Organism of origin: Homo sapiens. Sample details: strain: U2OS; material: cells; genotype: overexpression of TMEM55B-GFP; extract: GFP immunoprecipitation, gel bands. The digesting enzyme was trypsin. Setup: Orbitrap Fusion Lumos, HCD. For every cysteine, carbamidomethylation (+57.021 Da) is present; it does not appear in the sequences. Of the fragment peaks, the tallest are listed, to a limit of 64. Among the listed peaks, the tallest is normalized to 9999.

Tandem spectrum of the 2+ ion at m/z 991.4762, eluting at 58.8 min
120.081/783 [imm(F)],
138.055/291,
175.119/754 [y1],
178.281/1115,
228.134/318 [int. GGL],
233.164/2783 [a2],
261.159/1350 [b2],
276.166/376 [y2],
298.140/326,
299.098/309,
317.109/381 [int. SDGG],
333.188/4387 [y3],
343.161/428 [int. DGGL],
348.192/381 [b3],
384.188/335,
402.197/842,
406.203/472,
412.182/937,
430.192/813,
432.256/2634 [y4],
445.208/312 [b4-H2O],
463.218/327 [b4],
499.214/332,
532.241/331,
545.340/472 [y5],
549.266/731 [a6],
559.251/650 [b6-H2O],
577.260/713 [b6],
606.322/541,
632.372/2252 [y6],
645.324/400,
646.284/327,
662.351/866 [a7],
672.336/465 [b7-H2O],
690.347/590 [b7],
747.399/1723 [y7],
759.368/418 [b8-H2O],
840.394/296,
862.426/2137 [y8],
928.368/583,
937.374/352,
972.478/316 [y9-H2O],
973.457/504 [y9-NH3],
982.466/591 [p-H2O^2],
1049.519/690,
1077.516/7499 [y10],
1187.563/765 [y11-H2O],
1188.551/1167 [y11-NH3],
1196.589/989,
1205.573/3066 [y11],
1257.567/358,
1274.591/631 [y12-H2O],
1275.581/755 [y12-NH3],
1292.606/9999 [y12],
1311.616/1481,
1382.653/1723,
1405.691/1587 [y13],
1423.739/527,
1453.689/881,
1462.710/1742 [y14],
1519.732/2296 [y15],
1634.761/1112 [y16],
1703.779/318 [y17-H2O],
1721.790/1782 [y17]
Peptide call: LFSDGGLSQSQDDSIVGTR (99%)
Modifications: none
Formula: C82H132N24O33
Explained intensity: 80%
Protein: Rap guanine nucleotide exchange factor 6 (RAPGEF6, Q8TEU7)
Neutral mass: 1980.938 Da
Order taken from the database: L1-F2, S10-Q11